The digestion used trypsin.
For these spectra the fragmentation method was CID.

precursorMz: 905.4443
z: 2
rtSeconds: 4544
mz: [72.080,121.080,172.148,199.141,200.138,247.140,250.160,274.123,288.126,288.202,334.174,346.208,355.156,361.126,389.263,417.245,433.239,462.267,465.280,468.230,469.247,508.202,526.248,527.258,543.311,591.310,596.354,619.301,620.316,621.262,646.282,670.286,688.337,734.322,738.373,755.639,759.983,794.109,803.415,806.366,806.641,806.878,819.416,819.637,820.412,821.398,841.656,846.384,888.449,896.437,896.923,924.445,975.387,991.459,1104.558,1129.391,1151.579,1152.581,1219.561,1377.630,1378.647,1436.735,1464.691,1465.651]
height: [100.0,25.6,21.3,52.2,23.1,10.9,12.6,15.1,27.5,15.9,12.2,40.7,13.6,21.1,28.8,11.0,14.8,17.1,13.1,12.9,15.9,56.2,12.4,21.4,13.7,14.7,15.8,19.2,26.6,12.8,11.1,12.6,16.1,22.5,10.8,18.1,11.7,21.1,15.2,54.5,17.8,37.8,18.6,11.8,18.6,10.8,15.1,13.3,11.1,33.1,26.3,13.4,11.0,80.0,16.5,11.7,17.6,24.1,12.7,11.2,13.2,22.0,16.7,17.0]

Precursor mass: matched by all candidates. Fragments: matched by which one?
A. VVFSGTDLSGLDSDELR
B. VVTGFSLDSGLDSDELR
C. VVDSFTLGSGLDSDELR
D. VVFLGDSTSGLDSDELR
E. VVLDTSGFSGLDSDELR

Option A. For the b and y ions, the match counts are 15 for A, 10 for B, 8 for C, 10 for D and 8 for E.

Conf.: 99%
Fragment ions: 288.202 -> y(2); 417.245 -> y(3); 619.301 -> y(5); 734.322 -> y(6); 991.459 -> y(9); 1104.558 -> y(10); 1219.561 -> y(11); 1377.630 -> y(13); 1464.691 -> y(14); 806.366 -> y(15)^2+; 199.141 -> b(2); 346.208 -> b(3); 433.239 -> b(4); 591.310 -> b(6); 819.416 -> b(8); 688.337 -> b(7)-H2O; 888.449 -> b(9)-H2O; 896.437 -> parent-H2O^2+; 896.923 -> parent-NH3^2+; 247.140 -> internal VF; 334.174 -> internal VFS; 72.080 -> immonium V; 820.412 -> b(8) 13C